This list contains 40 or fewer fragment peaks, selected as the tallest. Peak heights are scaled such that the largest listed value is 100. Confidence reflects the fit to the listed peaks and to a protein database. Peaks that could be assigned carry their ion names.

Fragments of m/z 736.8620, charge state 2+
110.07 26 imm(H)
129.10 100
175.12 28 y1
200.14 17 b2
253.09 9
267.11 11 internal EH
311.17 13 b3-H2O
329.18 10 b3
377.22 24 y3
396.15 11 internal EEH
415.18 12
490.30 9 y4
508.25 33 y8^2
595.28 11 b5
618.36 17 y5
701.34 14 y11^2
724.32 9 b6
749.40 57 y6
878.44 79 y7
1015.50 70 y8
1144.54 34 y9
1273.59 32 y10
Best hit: AKEEHEMQITTR
Confidence: confident, 99%
Lower-ranked matches: -
Formula: C60H101N19O22S
Cleavages seen: 10 of 11
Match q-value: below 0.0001
Protein: Eukaryotic translation initiation factor 3 subunit A (DPMN_164992, A0A9D4EW33)
Location: 739-750
Observed mass: 1471.709 Da
Stretches of unproven order: none

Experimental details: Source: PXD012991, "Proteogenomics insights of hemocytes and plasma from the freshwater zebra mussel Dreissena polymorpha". Source organism: Dreissena polymorpha. Enzymatic digestion was performed using trypsin. The instrument was Q Exactive.